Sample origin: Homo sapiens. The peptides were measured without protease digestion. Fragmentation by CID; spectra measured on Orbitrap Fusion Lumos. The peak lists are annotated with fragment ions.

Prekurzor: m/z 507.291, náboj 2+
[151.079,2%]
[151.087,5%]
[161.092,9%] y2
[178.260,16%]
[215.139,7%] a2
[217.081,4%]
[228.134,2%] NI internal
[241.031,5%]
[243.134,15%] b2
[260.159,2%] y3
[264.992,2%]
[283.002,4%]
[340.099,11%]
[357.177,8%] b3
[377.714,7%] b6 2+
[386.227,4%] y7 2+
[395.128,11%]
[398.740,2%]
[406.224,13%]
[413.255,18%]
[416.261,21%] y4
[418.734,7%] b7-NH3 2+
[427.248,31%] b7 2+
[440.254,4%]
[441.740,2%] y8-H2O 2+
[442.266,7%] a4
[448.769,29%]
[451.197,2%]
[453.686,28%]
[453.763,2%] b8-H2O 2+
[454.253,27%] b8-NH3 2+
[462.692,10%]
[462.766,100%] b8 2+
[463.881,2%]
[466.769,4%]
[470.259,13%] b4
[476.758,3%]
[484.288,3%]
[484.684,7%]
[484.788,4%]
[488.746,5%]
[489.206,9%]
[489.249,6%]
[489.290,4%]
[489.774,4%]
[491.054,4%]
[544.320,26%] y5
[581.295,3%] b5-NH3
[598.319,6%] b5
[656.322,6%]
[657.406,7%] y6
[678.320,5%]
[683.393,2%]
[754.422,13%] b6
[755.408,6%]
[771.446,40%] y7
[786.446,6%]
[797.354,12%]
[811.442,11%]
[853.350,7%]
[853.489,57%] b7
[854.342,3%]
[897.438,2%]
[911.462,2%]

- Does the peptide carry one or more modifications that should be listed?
  Negative.

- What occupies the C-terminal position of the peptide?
  The residue is alanine (A).

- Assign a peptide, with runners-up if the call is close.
  IENIQRVAA
Confidence: 99%
Not ruled out: -

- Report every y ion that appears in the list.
  y2, y3, y4, y5, y6 and y7.

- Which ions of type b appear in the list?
  b2, b3, b4, b5, b6, b7 and b8.

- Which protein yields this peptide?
  Catenin beta-1 (CTNNB1, P35222), residues 607 to 615.

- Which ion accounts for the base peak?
  Peak at m/z 462.766, assigned b8 2+: the first 8 residues (IENIQRVA), charge 2+.